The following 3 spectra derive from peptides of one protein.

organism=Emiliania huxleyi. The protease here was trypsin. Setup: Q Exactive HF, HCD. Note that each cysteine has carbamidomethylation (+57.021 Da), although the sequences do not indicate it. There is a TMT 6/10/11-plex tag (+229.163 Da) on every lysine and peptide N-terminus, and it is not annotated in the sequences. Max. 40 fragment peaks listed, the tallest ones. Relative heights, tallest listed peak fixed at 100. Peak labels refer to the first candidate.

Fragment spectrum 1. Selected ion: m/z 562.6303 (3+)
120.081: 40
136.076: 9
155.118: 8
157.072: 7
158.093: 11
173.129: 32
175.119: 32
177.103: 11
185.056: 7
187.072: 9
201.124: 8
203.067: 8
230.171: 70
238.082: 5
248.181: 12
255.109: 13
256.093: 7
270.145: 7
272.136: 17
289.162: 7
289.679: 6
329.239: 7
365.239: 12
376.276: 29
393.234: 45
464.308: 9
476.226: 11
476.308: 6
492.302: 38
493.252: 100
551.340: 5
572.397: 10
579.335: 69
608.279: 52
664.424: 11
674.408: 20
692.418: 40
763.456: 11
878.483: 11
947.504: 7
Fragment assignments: 175.12 -> y1+; 289.16 -> y2+; 493.25 -> y4+; 608.28 -> y5+; 393.23 -> b1+; 492.30 -> b2+; 579.34 -> b3+; 692.42 -> b4+; 763.46 -> b5+; 878.48 -> b6+; 158.09 -> y1-NH3+; 272.14 -> y2-NH3+; 476.23 -> y4-NH3+; 674.41 -> b4-H2O+; 947.50 -> b7-H2O+; 365.24 -> a1+; 464.31 -> a2+; 551.34 -> a3+; 664.42 -> a4+; 173.13 -> internal SL-CO; 185.06 -> internal DS-H2O; 187.07 -> internal AD; 201.12 -> internal SL; 203.07 -> internal DS; 120.08 -> imm F; 136.08 -> imm Y; 230.17 -> tag ion
Interpretation: YVSLADSIDGFNR
Reliability: very strong, 99%

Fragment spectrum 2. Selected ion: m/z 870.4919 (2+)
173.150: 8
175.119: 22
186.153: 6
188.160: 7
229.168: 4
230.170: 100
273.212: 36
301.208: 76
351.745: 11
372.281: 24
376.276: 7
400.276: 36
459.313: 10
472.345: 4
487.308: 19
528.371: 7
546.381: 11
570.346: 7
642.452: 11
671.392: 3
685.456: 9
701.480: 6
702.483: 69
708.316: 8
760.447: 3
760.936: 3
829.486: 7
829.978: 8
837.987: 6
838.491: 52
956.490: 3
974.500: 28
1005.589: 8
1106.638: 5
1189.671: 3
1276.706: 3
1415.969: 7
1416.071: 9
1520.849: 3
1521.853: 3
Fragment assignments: 175.12 -> y1+; 702.48 -> y4+; 1005.59 -> y7+; 1106.64 -> y8+; 301.21 -> b1+; 400.28 -> b2+; 487.31 -> b3+; 685.46 -> y4-NH3+; 1189.67 -> y9-CH4SO+; 1276.71 -> y10-CH4SO+; 570.35 -> b4-CH4SO+; 671.39 -> b5-CH4SO+; 974.50 -> b8-CH4SO+; 273.21 -> a1+; 372.28 -> a2+; 459.31 -> a3+; 838.49 -> parent-CH4SO++; 528.37 -> internal GLK; 230.17 -> tag ion
Interpretation: AVSM(ox)TSTDGLKR
Reliability: very strong, 99%

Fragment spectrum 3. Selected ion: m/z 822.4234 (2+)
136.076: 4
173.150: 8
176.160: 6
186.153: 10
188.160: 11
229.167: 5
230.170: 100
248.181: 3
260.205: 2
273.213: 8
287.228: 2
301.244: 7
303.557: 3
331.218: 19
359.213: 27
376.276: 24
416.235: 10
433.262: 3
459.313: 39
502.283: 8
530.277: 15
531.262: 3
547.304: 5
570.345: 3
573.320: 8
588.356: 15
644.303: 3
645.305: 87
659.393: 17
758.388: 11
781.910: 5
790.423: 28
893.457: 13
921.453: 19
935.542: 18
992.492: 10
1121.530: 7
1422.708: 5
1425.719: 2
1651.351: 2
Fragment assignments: 376.28 -> y1+; 359.21 -> b1+; 416.24 -> b2+; 530.28 -> b3+; 645.31 -> b4+; 758.39 -> b5+; 921.45 -> b6+; 992.49 -> b7+; 1121.53 -> b8+; 459.31 -> y2-CH4SO+; 588.36 -> y3-CH4SO+; 659.39 -> y4-CH4SO+; 935.54 -> y6-CH4SO+; 331.22 -> a1+; 502.28 -> a3+; 893.46 -> a6+; 790.42 -> parent-CH4SO++; 136.08 -> imm Y; 230.17 -> tag ion
Interpretation: EGNDLYAEM(ox)K
Reliability: very strong, 99%

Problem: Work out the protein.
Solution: ATP synthase subunit beta, chloroplastic (atpB, Q4G3C8).

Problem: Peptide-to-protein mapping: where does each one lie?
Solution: AVSMTSTDGLKR (59-70), EGNDLYAEMK (191-200), YVSLADSIDGFNR (431-443).

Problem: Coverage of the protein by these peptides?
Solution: 7% of the sequence (35 out of 476 residues).